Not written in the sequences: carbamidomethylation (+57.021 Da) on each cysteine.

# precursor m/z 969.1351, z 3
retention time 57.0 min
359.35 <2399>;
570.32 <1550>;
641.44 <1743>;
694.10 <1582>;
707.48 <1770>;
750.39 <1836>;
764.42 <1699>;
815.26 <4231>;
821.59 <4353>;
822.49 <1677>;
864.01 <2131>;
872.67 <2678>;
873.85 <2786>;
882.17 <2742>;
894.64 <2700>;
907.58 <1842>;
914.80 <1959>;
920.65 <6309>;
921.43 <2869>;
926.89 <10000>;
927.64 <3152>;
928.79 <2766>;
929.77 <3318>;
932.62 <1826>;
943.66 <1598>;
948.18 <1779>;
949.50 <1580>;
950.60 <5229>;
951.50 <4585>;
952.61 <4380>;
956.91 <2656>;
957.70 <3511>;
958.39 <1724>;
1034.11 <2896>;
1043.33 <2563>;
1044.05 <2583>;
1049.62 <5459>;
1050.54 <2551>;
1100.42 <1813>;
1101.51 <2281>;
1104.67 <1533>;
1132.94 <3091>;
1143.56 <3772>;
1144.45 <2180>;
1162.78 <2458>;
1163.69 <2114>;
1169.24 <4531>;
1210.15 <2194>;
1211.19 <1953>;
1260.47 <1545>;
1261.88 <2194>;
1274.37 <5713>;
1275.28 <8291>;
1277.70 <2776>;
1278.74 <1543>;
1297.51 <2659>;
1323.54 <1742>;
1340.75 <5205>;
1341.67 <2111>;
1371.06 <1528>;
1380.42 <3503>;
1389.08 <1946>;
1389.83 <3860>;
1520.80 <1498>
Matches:
* KPSAGEAGGWSDKDLEDIVEGGGYKPDK [0.99]
PTMs: none
Molecular formula: C126H193N33O46
Monoisotopic mass: 2904.3777 Da
Intensity explained: 54%
Protein: CD99 antigen-like protein 2 (Cd99l2, Q8BIF0)
Location: 112-139
Organism: Mus musculus
Stretches of unproven order: G5-E6, G9-D12, K13-D14, G23-Y24, P26-D27
Ion assignments: 359.35 is y3 +PDK, 707.48 is y6 +GYK, 764.42 is y7 +G, 821.59 is y8 +G, 950.60 is y9 +E, 1049.62 is y10 +V, 1162.78 is y11 +I, 1277.70 is y12 +D, 882.17 is y16^2+, 1104.67 is y20^2+, 1132.94 is y21^2+ +G, 1261.88 is y24^2+ +GEA, 1297.51 is y25^2+ +A, 1340.75 is y26^2+ +S, 926.89 is y27^3+ +P, 570.32 is b6, 641.44 is b7 +A, 1143.56 is b12, 694.10 is b14^2+ +KD, 750.39 is b15^2+ +L, 815.26 is b16^2+ +E, 872.67 is b17^2+ +D, 1043.33 is b20^2+ +IVE, 1100.42 is b22^2+ +GG, 1210.15 is b24^2+ +GY, 1274.37 is b25^2+ +K, 1380.42 is b27^2+ +PD, 932.62 is y9-H2O, 1034.11 is b20-H2O^2+, 822.49 is y8 13C, 1050.54 is y10 13C, 1144.45 is b12 13C, 1163.69 is y11 13C, 1278.74 is y12 13C

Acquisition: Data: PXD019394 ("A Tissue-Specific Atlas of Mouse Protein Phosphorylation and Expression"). The origin of the sample is Mus musculus. Conditions of this sample: run type: fraction series; material: brain; extract: whole proteome, in-gel tryptic digest; fraction: 9. Protease for the digest: trypsin. The instrument in this experiment was LTQ Orbitrap; ions were fragmented by CID. Expect fragment mass errors of up to 0.5 m/z.